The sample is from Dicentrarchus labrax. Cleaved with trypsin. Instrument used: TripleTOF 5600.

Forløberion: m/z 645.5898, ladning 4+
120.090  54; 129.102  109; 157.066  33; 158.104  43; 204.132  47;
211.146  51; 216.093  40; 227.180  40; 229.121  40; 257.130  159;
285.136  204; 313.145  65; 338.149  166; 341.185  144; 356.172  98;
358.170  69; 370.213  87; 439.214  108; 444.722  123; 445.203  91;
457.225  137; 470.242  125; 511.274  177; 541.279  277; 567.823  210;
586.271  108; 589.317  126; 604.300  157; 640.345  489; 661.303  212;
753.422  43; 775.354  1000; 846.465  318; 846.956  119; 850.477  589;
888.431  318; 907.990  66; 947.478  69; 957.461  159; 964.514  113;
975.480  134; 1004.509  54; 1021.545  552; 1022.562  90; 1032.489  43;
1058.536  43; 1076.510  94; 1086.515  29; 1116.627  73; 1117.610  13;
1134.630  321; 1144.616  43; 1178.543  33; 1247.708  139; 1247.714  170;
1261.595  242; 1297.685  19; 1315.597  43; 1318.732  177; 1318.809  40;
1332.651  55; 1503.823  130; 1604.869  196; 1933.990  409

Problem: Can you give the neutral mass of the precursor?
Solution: It is 2578.330 Da, since (m/z − 1.00728) × 4 gives that value.

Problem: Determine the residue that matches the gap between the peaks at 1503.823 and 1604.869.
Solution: The observed gap, 101.046, agrees with the residue mass of threonine (T), 101.048.

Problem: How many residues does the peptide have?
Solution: The peptide has 25 residues.

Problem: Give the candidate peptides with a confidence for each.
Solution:
1. HFATFGNLSTNAAILGNPLVAEHGK (prob. 99%)

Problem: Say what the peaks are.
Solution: y1-H2O 129.102; y2 204.132; internal-PL 211.146; b2 285.136; y10^3 341.185; b3 356.172; internal-TNAA 358.170; b4-H2O 439.214; b8^2 444.722; b4 457.225; y4 470.242; y10^2 511.274; y5 541.279; y11^2 567.823; b5-H2O 586.271; y6 640.345; b6 661.303; y7 753.422; b7 775.354; y17^2 846.465; y8 850.477; b8 888.431; y9-NH3 947.478; b9-H2O 957.461; y9 964.514; b9 975.480; y10-NH3 1004.509; y10 1021.545; b10 1076.510; y11-H2O 1116.627; y11-NH3 1117.610; y11 1134.630; y12 1247.708; b12 1261.595; b13-NH3 1315.597; y13 1318.732; b13 1332.651; y15 1503.823; y16 1604.869

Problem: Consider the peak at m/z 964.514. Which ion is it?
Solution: Identity of m/z 964.514: y9 - the last 9 residues (NPLVAEHGK), charge 1+.